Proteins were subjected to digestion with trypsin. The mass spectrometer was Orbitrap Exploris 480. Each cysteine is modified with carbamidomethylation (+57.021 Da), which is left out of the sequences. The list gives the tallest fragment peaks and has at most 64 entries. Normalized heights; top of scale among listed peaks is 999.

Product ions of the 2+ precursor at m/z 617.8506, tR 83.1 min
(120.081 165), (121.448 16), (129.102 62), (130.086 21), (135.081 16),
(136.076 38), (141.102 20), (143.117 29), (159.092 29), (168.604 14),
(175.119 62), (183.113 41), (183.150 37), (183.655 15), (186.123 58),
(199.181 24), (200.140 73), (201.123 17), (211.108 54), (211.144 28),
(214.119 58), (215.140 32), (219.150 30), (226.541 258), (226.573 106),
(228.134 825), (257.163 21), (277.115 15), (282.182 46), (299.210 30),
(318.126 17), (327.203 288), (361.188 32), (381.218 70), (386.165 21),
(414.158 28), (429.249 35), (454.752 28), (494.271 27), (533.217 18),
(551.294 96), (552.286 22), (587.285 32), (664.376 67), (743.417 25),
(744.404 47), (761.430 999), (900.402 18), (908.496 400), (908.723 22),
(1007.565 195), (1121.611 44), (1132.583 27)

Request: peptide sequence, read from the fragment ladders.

Precursor at m/z 617.8506 and 2+, hence neutral mass 1233.687 Da.

y ions read from the C-terminal end; the starting point is water plus a proton (19.018):
y1 175.119: +156.101 = R
y ion 494.271: +319.152 = a gap that may be R + Y (this step gives no order)
y ion 551.294: +57.023 = G
y ion 664.376: +113.082 = L/I
y ion 761.430: +97.054 = P
y ion 908.496: +147.066 = F
y ion 1007.565: +99.069 = V
y ion 1121.611: +114.046 = N
Remainder from the last y ion to MH+: 113.08 = L/I

b ions, from the N-terminus, starting at a proton (1.007):
b2 228.134: +227.127 = a gap that may be A + R, or L/I + N, or Q + V (this step gives no order)
b3 327.203: +99.069 = V

That gives LNVFPLG(319.152 Da)R; these steps do not settle the rest. L = Leu or Ile.

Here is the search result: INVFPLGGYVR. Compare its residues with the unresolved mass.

319.152 Da is GYV, whose residues add up to 319.153.
Peptide mass: 1233.687 Da (calculated).

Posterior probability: 0.99
Ions assigned:
- F immonium, 120.08
- Y immonium, 136.08
- y1, 175.12
- int. PL-CO, 183.15
- int. NV-CO, 186.12
- a2, 200.14
- b2-NH3, 211.11
- int. PL, 211.14
- int. NV, 214.12
- b2, 228.13
- y2-NH3, 257.16
- a3, 299.21
- b3, 327.20
- int. NVF, 361.19
- y7^2, 381.22
- y8^2, 454.75
- y4, 494.27
- y5, 551.29
- y6, 664.38
- y7-NH3, 744.40
- y7, 761.43
- y8, 908.50
- y9, 1007.57
- y10, 1121.61